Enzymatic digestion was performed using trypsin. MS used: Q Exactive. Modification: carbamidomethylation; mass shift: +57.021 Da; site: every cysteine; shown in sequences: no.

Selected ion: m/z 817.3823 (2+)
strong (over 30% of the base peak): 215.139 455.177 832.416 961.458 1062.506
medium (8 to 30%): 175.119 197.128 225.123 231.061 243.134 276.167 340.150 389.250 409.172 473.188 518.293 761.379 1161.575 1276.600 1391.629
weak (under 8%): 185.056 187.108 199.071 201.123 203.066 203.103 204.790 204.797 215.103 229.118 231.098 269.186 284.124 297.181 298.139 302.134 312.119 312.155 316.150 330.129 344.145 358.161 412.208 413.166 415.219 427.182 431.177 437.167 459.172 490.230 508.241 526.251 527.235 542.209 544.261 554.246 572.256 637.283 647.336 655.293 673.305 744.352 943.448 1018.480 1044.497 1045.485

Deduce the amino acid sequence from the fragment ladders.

For the precursor at m/z 817.3823 in charge state 2+, the neutral mass is 1632.750 Da.

y series from the C-terminal end, starting value H2O + H+ (19.018):
y1 175.119: +156.101 = R
y2 276.167: +101.048 = T
y3 389.250: +113.083 = L/I
y4 518.293: +129.043 = E
y5 647.336: +129.043 = E
y6 761.379: +114.043 = N
y7 832.416: +71.037 = A
y8 961.458: +129.042 = E
y9 1062.506: +101.048 = T
y10 1161.575: +99.069 = V
y11 1276.600: +115.025 = D
y12 1391.629: +115.029 = D
Delta (MH+ - last y): 242.13 = a gap (could be E + L/I, or K + N, in either order)

From a start of one proton (1.007), the b ions read from the N-terminal end:
b2 243.134: +242.127 = a gap (could be E + L/I, or K + N, in either order)
b3 358.161: +115.027 = D
b4 473.188: +115.027 = D
b5 572.256: +99.068 = V
b6 673.305: +101.049 = T

That gives <242.127>DDVTEANEELTR; these steps do not settle the rest. L stands for leucine or isoleucine, which have the same mass.

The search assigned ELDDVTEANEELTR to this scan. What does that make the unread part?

The gap of 242.127 is EL, calculated 242.127.
Its calculated mass is 1632.748 Da, and the precursor gives 1632.750.

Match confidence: 0.99
Peaks accounted for: 175.119 y1 | 187.108 int(DV-CO) | 201.123 int(VT) | 203.066 int(DD-CO) | 203.103 int(TE-CO) | 215.103 int(DV) | 215.139 a2 | 225.123 b2-H2O | 229.118 int(LD) | 231.061 int(DD) | 231.098 int(TE) | 243.134 b2 | 276.167 y2 | 284.124 int(TEA-H2O) | 298.139 int(DVT-H2O) | 302.134 int(TEA) | 316.150 int(DVT) | 330.129 int(DDV) | 340.150 b3-H2O | 344.145 int(LDD) | 358.161 b3 | 389.250 y3 | 431.177 int(DDVT) | 455.177 b4-H2O | 473.188 b4 | 518.293 y4 | 544.261 a5 | 554.246 b5-H2O | 572.256 b5 | 647.336 y5 | 655.293 b6-H2O | 673.305 b6 | 744.352 y6-NH3 | 761.379 y6 | 832.416 y7 | 943.448 y8-H2O | 961.458 y8 | 1044.497 y9-H2O | 1045.485 y9-NH3 | 1062.506 y9 | 1161.575 y10 | 1276.600 y11 | 1391.629 y12